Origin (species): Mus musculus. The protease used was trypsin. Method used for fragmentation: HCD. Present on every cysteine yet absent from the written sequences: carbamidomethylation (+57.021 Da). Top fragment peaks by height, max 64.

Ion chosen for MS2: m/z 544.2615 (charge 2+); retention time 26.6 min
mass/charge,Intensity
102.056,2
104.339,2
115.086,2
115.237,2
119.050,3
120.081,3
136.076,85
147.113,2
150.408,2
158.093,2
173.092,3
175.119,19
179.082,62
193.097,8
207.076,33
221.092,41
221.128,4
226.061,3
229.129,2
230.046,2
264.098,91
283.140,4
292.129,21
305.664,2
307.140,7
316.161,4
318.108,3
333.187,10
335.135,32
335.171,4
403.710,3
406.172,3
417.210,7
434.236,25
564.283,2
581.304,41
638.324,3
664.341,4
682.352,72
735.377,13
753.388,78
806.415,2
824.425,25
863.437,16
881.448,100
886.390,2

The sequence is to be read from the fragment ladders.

The neutral mass calculated from the precursor m/z 544.2615 and charge 2+ is 1086.508 Da.

The y ions, taken from the C-terminus, build up from water plus a proton (19.018):
y1 175.119: +156.101 = R
y3 333.187: +158.068 = a gap that could be A + S, or G + T
y4 434.236: +101.049 = T
y5 581.304: +147.068 = F
y6 682.352: +101.048 = T
y7 753.388: +71.036 = A
y8 824.425: +71.037 = A
y9 881.448: +57.023 = G
Whole peptide (MH+) minus the last y ion: 206.07 = Y with the terminal +43.01

The b-ion series, read from the N-terminus, with a start of 1.007 (one proton):
b1 207.076: +206.069 = Y with the terminal +43.01
b2 264.098: +57.022 = G
b3 335.135: +71.037 = A
b4 406.172: +71.037 = A

The steps fix [Carbamyl]-YGAATFT[gap 158.068]R, where a mass stands for residues that they leave open.

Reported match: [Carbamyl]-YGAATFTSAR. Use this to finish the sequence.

SA accounts for the 158.068 gap (calc. 158.069).
Total: 1086.509 Da calculated, 1086.508 Da from the precursor.

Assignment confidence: high, 85%
Annotated peaks:
* 120.081 = Imm-F
* 136.076 = Imm-Y
* 158.093 = y1-NH3
* 173.092 = internal AT
* 175.119 = y1
* 179.082 = a1
* 207.076 = b1
* 229.129 = y2-NH3
* 264.098 = b2
* 307.140 = a3
* 316.161 = y3-NH3
* 333.187 = y3
* 335.135 = b3
* 403.710 = y8-H2O^2
* 406.172 = b4
* 417.210 = y4-NH3
* 434.236 = y4
* 564.283 = y5-NH3
* 581.304 = y5
* 664.341 = y6-H2O
* 682.352 = y6
* 735.377 = y7-H2O
* 753.388 = y7
* 806.415 = y8-H2O
* 824.425 = y8
* 863.437 = y9-H2O
* 881.448 = y9